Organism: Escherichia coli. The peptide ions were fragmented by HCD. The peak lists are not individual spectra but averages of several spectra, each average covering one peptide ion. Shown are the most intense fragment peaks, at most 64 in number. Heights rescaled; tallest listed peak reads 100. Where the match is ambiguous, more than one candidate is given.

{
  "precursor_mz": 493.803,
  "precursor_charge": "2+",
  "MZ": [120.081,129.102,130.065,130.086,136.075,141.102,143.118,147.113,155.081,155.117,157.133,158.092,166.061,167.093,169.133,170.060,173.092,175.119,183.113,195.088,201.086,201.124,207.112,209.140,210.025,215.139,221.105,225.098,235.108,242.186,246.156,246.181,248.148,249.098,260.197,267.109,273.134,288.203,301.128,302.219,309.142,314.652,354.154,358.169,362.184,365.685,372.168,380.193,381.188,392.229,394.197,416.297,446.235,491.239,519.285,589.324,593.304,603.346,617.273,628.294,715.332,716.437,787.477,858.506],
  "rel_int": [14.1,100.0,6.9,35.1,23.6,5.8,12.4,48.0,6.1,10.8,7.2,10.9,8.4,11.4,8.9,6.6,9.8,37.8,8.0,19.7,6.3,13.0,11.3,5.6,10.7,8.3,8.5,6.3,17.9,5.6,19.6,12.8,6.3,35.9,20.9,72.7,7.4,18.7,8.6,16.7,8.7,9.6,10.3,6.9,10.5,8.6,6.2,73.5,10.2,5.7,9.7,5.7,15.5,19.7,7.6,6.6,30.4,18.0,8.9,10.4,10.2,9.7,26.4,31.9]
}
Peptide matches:
1. KAAITAEI[Methyl]R | 0.90
Modifications: methylation on I8
Elemental formula: C43H79N13O13
Backbone bonds with an ion: 6 of 8
Protein match: Large ribosomal subunit protein uL15 (rplO, P02413)
Location: 70-78
Taxon: Escherichia coli
Peak identities: {"y1+": 175.12, "y8+": 858.51, "y7+": 787.48, "y5+": 603.35, "y2+": 302.22, "y1-NH3+": 158.09, "y6+": 716.44, "b2-NH3+": 183.11}